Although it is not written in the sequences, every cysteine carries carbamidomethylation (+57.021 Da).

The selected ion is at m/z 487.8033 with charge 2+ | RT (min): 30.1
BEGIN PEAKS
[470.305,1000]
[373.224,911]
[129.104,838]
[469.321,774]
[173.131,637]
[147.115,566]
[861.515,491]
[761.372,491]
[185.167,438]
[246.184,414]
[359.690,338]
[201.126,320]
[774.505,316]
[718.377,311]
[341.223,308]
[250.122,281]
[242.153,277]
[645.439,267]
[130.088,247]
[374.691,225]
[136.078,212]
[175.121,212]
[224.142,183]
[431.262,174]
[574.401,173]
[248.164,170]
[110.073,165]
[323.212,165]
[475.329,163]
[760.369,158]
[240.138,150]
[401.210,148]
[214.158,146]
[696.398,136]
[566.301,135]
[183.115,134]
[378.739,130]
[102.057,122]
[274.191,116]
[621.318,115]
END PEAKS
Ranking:
- LSEAVSLKK, 99%
PTMs: none; Elemental formula: C43H79N11O14; Calculated monoisotopic mass: 973.5808 Da; Intensity explained: 35%; Bonds covered: 6 of 8; Measured neutral mass: 973.592 Da
Assigned peaks: immonium E = 102.057; y1-H2O = 129.104; y1-NH3 = 130.088; y1 = 147.115; a2 = 173.131; b2-H2O = 183.115; b2 = 201.126; y7-H2O(2+) = 378.739; b4 = 401.210; y8(2+) = 431.262; y4 = 475.329; y5 = 574.401; y6 = 645.439; y8 = 861.515

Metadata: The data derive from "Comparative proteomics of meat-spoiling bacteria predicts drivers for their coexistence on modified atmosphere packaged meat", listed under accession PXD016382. Recorded for this sample: material: bacterial cells; medium: meat simulation medium; time: exponential growth phase. Proteolysis: trypsin. Fragment spectra were generated by HCD and measured on Q Exactive HF-X.